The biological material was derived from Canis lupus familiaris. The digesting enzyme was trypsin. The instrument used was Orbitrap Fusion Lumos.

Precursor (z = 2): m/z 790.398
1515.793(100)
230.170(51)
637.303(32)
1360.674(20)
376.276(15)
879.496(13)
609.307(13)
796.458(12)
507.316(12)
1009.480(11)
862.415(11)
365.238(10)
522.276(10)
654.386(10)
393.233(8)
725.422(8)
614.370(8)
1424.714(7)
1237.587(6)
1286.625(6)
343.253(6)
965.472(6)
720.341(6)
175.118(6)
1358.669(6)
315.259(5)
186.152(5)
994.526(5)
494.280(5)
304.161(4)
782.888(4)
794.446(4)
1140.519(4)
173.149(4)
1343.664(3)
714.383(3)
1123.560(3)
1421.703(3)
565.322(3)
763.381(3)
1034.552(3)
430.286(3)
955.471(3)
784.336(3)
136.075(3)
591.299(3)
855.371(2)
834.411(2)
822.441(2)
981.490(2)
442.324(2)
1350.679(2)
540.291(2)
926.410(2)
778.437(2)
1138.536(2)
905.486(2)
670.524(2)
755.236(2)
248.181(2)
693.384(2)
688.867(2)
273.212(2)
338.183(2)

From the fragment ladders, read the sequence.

With m/z 790.398 and charge 2+, the precursor has a neutral mass of 1578.781 Da.

y series, C-terminal residue first, counted from water plus a proton (19.018):
y1 376.276: +357.258 = K(+229.16)
y2 507.316: +131.040 = M
y3 654.386: +147.070 = F
y4 725.422: +71.036 = A
y5 796.458: +71.036 = A
Subtract the last y ion from the whole peptide (MH+): 783.33 = a gap that this step does not resolve

b-ion series, N-terminus onward, starting at 1.007 (a proton):
b1 393.233: +392.226 = Y with the terminal +229.16
b2 522.276: +129.043 = E
b3 637.303: +115.027 = D
b4 784.336: +147.033 = M(+15.99)
b5 855.371: +71.035 = A
b6 926.410: +71.039 = A
Last b ion to MH+ minus water: 635.37 = a gap that this step does not resolve

Result: (+229.16)-YEDM(+15.99)AAFMK(+229.16), 1578.783 Da (calculated).

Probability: 99%
What each peak is: 136.08 [imm Y], 230.17 [cleaved tag], 365.24 [a1], 376.28 [y1], 393.23 [b1], 494.28 [a2], 507.32 [y2], 522.28 [b2], 609.31 [a3], 637.30 [b3], 654.39 [y3], 720.34 [b4-CH4SO], 725.42 [y4], 784.34 [b4], 796.46 [y5], 855.37 [b5], 862.42 [b6-CH4SO], 879.50 [y6-CH4SO], 926.41 [b6], 994.53 [y7-CH4SO], 1009.48 [b7-CH4SO], 1123.56 [y8-CH4SO], 1140.52 [b8-CH4SO]